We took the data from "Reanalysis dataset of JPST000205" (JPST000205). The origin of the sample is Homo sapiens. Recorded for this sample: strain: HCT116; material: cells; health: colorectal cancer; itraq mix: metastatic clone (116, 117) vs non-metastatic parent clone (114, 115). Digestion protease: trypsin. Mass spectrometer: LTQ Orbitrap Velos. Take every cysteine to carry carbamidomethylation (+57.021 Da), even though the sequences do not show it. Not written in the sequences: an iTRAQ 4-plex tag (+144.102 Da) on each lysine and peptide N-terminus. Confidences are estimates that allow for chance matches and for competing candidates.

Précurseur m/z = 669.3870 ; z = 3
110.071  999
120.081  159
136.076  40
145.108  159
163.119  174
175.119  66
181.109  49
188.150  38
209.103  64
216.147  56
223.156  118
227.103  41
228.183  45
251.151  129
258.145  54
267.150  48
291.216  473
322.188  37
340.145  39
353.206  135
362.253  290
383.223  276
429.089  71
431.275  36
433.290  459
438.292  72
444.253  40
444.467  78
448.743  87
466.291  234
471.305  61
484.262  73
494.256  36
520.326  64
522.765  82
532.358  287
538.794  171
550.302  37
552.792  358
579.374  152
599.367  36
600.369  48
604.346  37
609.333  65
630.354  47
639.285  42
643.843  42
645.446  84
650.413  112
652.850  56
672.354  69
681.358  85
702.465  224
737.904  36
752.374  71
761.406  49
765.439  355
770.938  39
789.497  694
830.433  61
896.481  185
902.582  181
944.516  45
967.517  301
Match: AHLLADMAHISGLVAAK
How sure: 0.99
PTMs: only the fixed ones
Share of listed intensity explained: 82%
Bonds covered: 16 of 16
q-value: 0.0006
Source protein: Serine hydroxymethyltransferase, mitochondrial (SHMT2, P34897)
Protein positions: 246-262
Protein's organism: Homo sapiens
Residues whose order the peaks leave open: none
Peak assignments: 110.071 Imm-H; 789.497 y7; 291.216 y1; 433.290 y3; 552.792 b9(2+); 765.439 b6; 967.517 b8; 362.253 y2; 532.358 y4; 383.223 b6(2+); 466.291 b3; 702.465 y6; 896.481 b7; 902.582 y8; 145.108 tag ion; 579.374 b4; 353.206 b2; 251.151 internal HL; 223.156 internal HL-CO; 650.413 b5; 448.743 b7(2+); 681.358 b12(2+); 645.446 y5; 484.262 b8(2+); 438.292 a3; 672.354 b12-H2O(2+); 609.333 b10(2+); 209.103 internal AH; 520.326 y9(2+); 216.147 b1; 652.850 b11(2+); 258.145 internal ISG; 181.109 internal AH-CO; 643.843 b11-H2O(2+); 340.145 internal MAH; 770.938 y14(2+); 188.150 a1; 322.188 internal AHI; 737.904 b13(2+)